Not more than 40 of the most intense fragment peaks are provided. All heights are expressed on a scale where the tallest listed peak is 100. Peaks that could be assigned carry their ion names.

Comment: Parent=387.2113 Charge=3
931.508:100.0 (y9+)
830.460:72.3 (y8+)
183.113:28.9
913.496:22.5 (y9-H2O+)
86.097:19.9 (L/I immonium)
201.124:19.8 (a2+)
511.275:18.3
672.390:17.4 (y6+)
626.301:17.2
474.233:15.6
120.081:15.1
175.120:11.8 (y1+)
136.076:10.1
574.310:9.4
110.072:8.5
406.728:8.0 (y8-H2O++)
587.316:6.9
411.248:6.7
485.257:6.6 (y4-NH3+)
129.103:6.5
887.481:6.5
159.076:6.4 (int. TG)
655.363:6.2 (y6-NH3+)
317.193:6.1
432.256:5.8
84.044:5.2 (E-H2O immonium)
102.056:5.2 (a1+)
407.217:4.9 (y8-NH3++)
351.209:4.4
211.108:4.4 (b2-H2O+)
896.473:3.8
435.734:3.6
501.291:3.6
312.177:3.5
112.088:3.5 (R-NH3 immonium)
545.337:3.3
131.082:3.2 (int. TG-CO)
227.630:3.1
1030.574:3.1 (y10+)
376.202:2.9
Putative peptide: EVTGTGLGRNR - 0.99
Chemical formula: C46H82N18O17
Monoisotopic mass: 1158.6105 Da
Cleavages seen: 5 of 10
Protein match: Protein ELYS (AHCTF1, Q8WYP5)
Location: 2240-2250
Protein's organism: Homo sapiens

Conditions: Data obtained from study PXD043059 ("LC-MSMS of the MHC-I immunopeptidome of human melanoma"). Sample origin: Homo sapiens. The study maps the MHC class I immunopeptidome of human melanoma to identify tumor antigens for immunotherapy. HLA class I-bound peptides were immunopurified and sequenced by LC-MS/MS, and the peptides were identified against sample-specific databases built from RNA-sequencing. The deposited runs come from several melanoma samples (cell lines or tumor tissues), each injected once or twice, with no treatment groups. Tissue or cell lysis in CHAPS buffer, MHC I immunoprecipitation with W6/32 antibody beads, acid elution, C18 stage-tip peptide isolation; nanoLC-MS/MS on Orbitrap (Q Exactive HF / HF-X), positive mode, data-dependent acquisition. A protease was not used on the sample before the peptides were measured.